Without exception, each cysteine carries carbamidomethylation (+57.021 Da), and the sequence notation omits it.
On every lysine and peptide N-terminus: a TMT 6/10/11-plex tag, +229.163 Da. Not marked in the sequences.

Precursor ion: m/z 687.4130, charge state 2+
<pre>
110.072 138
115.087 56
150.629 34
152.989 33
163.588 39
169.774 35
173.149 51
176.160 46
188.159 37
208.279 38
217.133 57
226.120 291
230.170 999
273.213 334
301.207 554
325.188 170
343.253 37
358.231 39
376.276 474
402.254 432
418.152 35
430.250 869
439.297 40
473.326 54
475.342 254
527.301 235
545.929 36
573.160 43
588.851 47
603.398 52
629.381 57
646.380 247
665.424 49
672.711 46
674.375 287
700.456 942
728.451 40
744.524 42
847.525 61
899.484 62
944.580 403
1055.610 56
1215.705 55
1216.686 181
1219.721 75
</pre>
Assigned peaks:
| m/z | ion |
|---|---|
| 226.12 | internal PQ |
| 230.17 | whole tag |
| 273.21 | a1 |
| 301.21 | b1 |
| 325.19 | internal PQV |
| 376.28 | y1 |
| 402.25 | a2 |
| 430.25 | b2 |
| 475.34 | y2 |
| 527.30 | b3 |
| 603.40 | y3 |
| 646.38 | a4 |
| 674.38 | b4 |
| 700.46 | y4 |
| 847.53 | y5 |
| 899.48 | b6 |
| 944.58 | y6 |
| 1055.61 | y7-H2O |
Top hit: AEPFPQVK - very high
Elemental formula: C59[13C]8H106N12[15N]2O16
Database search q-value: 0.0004
Taxon: Homo sapiens
Termini: one end was not made by the enzyme

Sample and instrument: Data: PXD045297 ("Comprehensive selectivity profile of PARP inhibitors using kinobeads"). Material from Homo sapiens was analysed. Protease for the digest: trypsin.